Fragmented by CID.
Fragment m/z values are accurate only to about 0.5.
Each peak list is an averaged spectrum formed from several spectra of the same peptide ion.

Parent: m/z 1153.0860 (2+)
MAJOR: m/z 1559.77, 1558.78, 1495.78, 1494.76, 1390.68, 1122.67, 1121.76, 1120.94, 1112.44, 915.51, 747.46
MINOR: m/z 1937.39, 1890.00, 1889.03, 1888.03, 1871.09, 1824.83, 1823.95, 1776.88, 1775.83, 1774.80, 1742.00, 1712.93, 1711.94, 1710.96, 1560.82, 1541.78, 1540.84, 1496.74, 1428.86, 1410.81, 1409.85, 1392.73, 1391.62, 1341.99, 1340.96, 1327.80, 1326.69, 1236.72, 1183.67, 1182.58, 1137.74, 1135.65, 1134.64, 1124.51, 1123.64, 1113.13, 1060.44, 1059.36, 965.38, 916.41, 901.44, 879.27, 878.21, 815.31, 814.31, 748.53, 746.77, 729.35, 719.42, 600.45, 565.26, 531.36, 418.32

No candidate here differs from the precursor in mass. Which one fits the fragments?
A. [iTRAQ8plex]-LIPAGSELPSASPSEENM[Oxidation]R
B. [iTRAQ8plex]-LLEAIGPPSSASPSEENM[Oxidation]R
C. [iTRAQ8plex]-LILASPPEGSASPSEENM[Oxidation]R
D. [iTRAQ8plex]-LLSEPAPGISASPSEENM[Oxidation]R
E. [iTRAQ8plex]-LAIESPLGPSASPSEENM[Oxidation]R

Answer: D

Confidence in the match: high, 99%
Assigned peaks: {"y4": 565.26, "y8": 965.38, "y13": 1390.68, "y15": 1558.78, "y17": 1774.80, "y18": 1888.03, "b1": 418.32, "b2": 531.36, "b4": 747.46, "b6": 915.51, "b9": 1182.58, "y15-H2O": 1540.84, "y15-NH3": 1541.78, "b3-H2O": 600.45, "b4-H2O": 729.35, "b12-H2O": 1409.85, "a4": 719.42, "b4 13C": 748.53, "b6 13C": 916.41, "b9 13C": 1183.67, "y13 13C": 1391.62, "y15 13C": 1559.77, "y17 13C": 1775.83, "y18 13C": 1889.03}